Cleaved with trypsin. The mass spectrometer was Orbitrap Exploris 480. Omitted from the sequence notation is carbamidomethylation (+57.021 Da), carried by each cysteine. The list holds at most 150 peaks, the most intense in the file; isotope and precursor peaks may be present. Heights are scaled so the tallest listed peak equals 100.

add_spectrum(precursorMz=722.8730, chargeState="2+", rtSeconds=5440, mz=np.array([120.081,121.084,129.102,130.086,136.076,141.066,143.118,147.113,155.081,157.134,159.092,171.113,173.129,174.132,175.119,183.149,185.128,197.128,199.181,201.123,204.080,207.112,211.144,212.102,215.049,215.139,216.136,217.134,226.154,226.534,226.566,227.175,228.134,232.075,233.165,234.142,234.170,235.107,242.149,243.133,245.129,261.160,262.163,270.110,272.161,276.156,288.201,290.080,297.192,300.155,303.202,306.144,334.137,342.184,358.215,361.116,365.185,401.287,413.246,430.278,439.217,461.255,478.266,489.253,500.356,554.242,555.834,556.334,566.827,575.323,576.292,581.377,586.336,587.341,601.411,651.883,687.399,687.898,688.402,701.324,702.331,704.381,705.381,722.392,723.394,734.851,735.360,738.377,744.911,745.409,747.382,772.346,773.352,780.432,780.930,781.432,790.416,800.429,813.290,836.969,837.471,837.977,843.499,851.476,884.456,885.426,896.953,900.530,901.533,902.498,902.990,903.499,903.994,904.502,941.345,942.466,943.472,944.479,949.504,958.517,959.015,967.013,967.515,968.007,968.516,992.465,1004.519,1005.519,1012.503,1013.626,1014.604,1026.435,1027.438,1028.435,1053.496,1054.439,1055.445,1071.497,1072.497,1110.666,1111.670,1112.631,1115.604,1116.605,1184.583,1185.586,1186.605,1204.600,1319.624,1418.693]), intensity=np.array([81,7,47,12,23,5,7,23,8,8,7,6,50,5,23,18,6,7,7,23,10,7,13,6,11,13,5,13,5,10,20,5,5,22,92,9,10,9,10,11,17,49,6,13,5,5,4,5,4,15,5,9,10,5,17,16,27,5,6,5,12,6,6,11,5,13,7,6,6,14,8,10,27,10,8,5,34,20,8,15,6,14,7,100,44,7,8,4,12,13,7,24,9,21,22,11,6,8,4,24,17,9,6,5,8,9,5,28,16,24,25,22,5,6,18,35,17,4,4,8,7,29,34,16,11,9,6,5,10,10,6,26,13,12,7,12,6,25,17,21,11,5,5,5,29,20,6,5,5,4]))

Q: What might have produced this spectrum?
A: FIIEGIAFDYEK
Reliability: near certain, 99%

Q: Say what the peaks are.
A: 120.081 = imm F | 121.084 = imm F M+1 | 129.102 = y1-H2O | 130.086 = y1-NH3 | 136.076 = imm Y | 147.113 = y1 | 233.165 = a2 | 234.170 = a2 M+1 | 242.149 = internal GIA | 261.160 = b2 | 262.163 = b2 M+1 | 276.156 = y2 | 300.155 = internal IEG | 334.137 = internal AFD | 439.217 = y3 | 554.242 = y4 | 701.324 = y5 | 702.331 = y5 M+1 | 772.346 = y6 | 773.352 = y6 M+1 | 885.426 = y7 | 942.466 = y8 | 943.472 = y8 M+1 | 944.479 = y8 M+2 | 1053.496 = y9-H2O | 1071.497 = y9 | 1072.497 = y9 M+1 | 1184.583 = y10 | 1185.586 = y10 M+1
Likely co-fragmented peptide: SIAYAIKVDEAGFVDPWGVK (3+, m/z 722.38): 201.123 = b2 | 272.161 = b3 | 303.202 = y3 | 586.336 = y5 | 800.429 = y7 | 1004.519 = y9 | 1204.600 = y11 | 1319.624 = y12 | 1418.693 = y13